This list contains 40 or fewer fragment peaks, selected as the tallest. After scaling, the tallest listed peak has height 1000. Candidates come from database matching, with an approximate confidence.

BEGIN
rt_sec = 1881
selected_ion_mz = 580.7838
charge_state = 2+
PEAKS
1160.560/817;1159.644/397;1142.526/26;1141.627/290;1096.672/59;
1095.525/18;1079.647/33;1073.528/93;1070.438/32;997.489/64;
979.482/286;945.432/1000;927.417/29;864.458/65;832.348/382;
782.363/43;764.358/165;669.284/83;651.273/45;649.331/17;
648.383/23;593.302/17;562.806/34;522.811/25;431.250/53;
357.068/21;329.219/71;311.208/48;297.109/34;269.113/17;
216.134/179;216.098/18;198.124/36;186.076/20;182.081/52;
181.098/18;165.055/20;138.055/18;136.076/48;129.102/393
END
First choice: SKLYRSEDY, very strong
Modifications: none | Chemical formula: C51H77N13O18 | Order not shown by the fragments: S6-E7
Labelled peaks: 182.081 is y1, 297.109 is y2, 669.284 is y5, 832.348 is y6, 945.432 is y7, 1073.528 is y8, 216.134 is b2, 329.219 is b3, 648.383 is b5, 864.458 is b7, 979.482 is b8, 651.273 is y5-H2O, 927.417 is y7-H2O, 198.124 is b2-H2O, 311.208 is b3-H2O, 1160.560 is precursor, 136.076 is immonium Y

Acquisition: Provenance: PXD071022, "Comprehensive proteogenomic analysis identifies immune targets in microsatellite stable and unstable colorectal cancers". organism=Homo sapiens. Sample details: material: primary tumor tissue (colon); clinical group: colorectal adenocarcinoma; extract: HLA class I peptides (W6/32 immunoprecipitation). Protease: none. Acquisition instrument: Orbitrap Ascend.